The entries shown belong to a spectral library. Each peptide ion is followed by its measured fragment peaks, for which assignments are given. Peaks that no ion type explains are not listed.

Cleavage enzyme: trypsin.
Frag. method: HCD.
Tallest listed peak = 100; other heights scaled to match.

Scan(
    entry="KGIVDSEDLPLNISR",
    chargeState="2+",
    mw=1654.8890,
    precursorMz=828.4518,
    mz_values=[143.119, 169.098, 171.114, 175.120, 186.124, 201.124, 262.152, 271.215, 281.198, 299.208, 370.283, 398.278, 513.305, 699.420, 812.507, 819.947, 844.408, 927.529, 957.493, 1056.578, 1143.605, 1258.634, 1357.700, 1527.803],
    intensity_values=[20, 15, 18, 76, 21, 14, 14, 17, 12, 32, 24, 35, 29, 77, 75, 22, 28, 35, 23, 25, 70, 100, 58, 32],
    label=["internal-GI-CO", "b2-NH3", "internal-GI", "y1", "b2", "internal-IS", "y2", "a3", "b3-H2O", "b3", "a4", "b4", "b5", "y6", "y7", "prec-NH3^2", "b8", "y8", "b9", "y9", "y10", "y11", "y12", "y14"]
)
ID confidence: 99%

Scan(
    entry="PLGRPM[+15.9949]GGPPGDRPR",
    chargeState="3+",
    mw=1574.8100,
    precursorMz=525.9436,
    mz_values=[112.088, 175.120, 183.150, 211.145, 214.641, 272.173, 391.703, 397.719, 424.266, 428.277, 504.613, 520.271, 651.351, 674.833, 680.350, 683.345, 697.376, 707.887, 718.400, 731.377, 739.886, 740.391, 782.402, 1084.557],
    intensity_values=[4, 11, 22, 31, 20, 6, 3, 3, 3, 3, 100, 7, 5, 5, 5, 3, 8, 5, 8, 5, 3, 4, 5, 5],
    label=["imm R-NH3", "y1", "a2", "b2", "y3^2", "y2", "b8^2", "y7^2", "b4", "y3", "prec-CH4SO^3", "prec-NH3^3", "y13-CH4SO^2", "y13-NH3^2", "y6-NH3", "y13^2", "y6", "y14-CH4SO^2", "b8-CH4SO", "y14-NH3^2", "y14^2", "y14^2 M+1", "b8", "b12-CH4SO"]
)
ID confidence: 98%